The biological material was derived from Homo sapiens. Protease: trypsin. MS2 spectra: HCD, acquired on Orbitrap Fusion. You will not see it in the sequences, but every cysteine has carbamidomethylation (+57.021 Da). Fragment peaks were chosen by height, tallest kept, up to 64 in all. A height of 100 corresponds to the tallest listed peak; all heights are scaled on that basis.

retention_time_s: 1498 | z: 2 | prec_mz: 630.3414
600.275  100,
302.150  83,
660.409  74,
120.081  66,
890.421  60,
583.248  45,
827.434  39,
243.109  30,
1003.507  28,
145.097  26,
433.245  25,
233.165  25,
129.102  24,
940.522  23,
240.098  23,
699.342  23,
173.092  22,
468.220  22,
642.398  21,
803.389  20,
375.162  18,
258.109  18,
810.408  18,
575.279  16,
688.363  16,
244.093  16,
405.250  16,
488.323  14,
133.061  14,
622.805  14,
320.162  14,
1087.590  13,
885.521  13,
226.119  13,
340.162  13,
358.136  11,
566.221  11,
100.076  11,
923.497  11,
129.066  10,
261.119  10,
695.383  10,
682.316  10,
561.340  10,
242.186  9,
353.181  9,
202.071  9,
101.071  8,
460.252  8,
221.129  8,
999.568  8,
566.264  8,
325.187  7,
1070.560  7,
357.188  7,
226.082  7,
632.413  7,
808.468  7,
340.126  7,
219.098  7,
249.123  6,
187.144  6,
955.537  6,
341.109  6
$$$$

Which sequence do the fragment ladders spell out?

Neutral mass 1258.668 Da (precursor m/z 630.3414, 2+).

y series, C-terminal residue first, counted from water plus a proton (19.018):
y1 133.061: +114.043 = N
y2 261.119: +128.058 = Q
y3 375.162: +114.043 = N
y5 600.275: +225.113 = possibly P + Q (order not shown)
y6 699.342: +99.067 = V
y7 827.434: +128.092 = K
y8 940.522: +113.088 = L/I
y9 1087.590: +147.068 = F
The last y ion falls 172.09 short of MH+, which corresponds to possibly A + T (order not shown)

b series | from N-terminus | start H+ (1.007):
b2 173.092: +172.085 = possibly A + T (order not shown)
b3 320.162: +147.070 = F
b4 433.245: +113.083 = L/I
b5 561.340: +128.095 = K
b6 660.409: +99.069 = V
b8 885.521: +225.112 = possibly P + Q (order not shown)
b9 999.568: +114.047 = N
Last b ion to MH+ minus water: 242.10 = possibly N + Q (order not shown)

Result: {172.085}FLKV{225.112}NQN, incomplete where a mass is shown. Leu and Ile weigh the same, so both are written L.

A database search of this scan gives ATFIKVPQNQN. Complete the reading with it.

The gap of 172.085 is AT, calculated 172.085.
The gap of 225.112 is PQ, calculated 225.111.
Its calculated mass is 1258.667 Da, and the precursor gives 1258.668.

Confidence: 99%
Ions assigned:
* 101.071 = Imm-Q
* 120.081 = Imm-F
* 133.061 = y1
* 145.097 = a2
* 173.092 = b2
* 221.129 = TF-CO internal
* 226.119 = PQ internal
* 242.186 = IK internal
* 243.109 = y2-H2O
* 244.093 = y2-NH3
* 249.123 = TF internal
* 261.119 = y2
* 302.150 = b3-H2O
* 320.162 = b3
* 325.187 = VPQ internal
* 340.162 = PQN internal
* 358.136 = y3-NH3
* 375.162 = y3
* 405.250 = a4
* 433.245 = b4
* 468.220 = PQNQ internal
* 488.323 = FIKV internal
* 561.340 = b5
* 583.248 = y5-NH3
* 600.275 = y5
* 632.413 = a6
* 642.398 = b6-H2O
* 660.409 = b6
* 682.316 = y6-NH3
* 699.342 = y6
* 810.408 = y7-NH3
* 827.434 = y7
* 885.521 = b8
* 923.497 = y8-NH3
* 940.522 = y8
* 999.568 = b9
* 1070.560 = y9-NH3
* 1087.590 = y9